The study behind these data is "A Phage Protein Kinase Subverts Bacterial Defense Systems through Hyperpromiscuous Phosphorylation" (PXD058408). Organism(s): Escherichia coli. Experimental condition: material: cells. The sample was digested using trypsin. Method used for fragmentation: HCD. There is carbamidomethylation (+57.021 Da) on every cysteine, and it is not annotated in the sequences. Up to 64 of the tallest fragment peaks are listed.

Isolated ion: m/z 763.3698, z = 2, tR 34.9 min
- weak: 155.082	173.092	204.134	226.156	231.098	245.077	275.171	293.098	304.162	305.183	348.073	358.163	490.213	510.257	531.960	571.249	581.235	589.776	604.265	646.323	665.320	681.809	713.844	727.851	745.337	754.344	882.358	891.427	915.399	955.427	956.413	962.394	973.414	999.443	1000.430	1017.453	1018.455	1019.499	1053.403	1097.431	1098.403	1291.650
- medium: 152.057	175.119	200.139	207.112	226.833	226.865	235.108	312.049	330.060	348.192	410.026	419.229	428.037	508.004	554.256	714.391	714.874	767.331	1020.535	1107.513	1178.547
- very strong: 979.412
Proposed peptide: AYIAKPDYGNEER [99%]
Modified residues: none
Chemical formula: C67H100N18O23
Calculated monoisotopic mass: 1524.7209 Da
Precursor mass error: +2.7 ppm
Intensity explained: 57%
Bonds covered: 10 of 12
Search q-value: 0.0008
Precursor neutral mass: 1524.725 Da
Peptide ends: one end was not made by the enzyme
Ion assignments:
mz,ion
175.119,y1+
200.139,int(AK)
207.112,a2+
226.156,int(KP)
235.108,b2+
304.162,y2+
348.192,b3+
419.229,b4+
490.213,y8++
554.256,y9++
589.776,y10++
604.265,y5+
646.323,y11++
727.851,y12++
767.331,y6+
882.358,y7+
962.394,y8-NH3+
979.412,y8+
1107.513,y9+
1178.547,y10+